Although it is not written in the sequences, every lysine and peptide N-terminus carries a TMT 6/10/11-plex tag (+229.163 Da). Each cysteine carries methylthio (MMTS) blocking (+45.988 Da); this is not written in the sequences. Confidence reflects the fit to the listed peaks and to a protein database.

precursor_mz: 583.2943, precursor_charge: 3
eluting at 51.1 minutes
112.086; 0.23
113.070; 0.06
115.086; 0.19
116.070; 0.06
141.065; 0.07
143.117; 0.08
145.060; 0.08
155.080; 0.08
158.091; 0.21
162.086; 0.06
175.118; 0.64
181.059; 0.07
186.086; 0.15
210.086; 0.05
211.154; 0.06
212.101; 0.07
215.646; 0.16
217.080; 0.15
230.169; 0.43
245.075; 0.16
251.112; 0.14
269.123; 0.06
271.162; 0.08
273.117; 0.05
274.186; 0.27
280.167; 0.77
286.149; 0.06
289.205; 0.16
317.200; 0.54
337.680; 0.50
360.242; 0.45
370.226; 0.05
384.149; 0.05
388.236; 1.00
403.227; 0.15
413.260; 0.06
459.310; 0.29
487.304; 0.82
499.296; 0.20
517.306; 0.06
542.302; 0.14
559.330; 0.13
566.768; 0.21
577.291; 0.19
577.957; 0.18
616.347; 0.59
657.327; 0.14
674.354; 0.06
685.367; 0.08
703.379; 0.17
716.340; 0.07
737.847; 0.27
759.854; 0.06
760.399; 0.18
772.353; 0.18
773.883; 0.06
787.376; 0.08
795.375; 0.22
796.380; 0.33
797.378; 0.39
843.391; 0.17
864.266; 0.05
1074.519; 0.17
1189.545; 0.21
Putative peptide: SAVESGQADDERVR (confidence 99%)
Modified residues: only the fixed ones | Elemental formula: C67[13C]4H119N22[15N]O28 | Calculated mass: 1746.8699 Da | Explained intensity: 79% | Bond coverage: 11 of 13 | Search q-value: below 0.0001 | Neutral mass: 1746.861 Da | Order taken from the database: Q7-D9
Marked peaks: 175.12: y1, 274.19: y2, 215.65: y3^2, 559.33: y4, 280.17: y4^2, 674.35: y5, 337.68: y5^2, 566.77: y10^2, 716.34: y13^2, 317.20: b1, 388.24: b2, 487.30: b3, 616.35: b4, 703.38: b5, 760.40: b6, 1074.52: b9, 1189.55: b10, 737.85: b12^2, 787.38: b13^2, 158.09: y1-17, 413.26: y3-17, 542.30: y4-17, 271.16: y4-18^2, 657.33: y5-17, 772.35: y6-17, 843.39: y7-17, 370.23: b2-18, 685.37: b5-18, 289.21: a1, 360.24: a2, 459.31: a3, 577.29: precursor-18^3, 145.06: internal SG, 186.09: internal GQ, 217.08: internal ES, 245.08: internal DE, 273.12: internal SGQ, 286.15: internal ER, 112.09: Imm-R-17, 230.17: whole tag

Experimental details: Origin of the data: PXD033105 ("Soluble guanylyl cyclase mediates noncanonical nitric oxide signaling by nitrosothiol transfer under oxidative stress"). The study's record names Mus musculus and Rattus norvegicus. The study asks how soluble guanylyl cyclase (GC1) alpha subunit transfers nitrosothiols to other proteins (transnitrosation) under oxidative stress, including to oxidized thioredoxin 1 and RhoA. Cysteine S-nitrosation targets were identified by TMT-labelled quantitative proteomics with biotin-switch enrichment of modified peptides. Protein digestion was performed with trypsin. Instrument of acquisition: Q Exactive HF.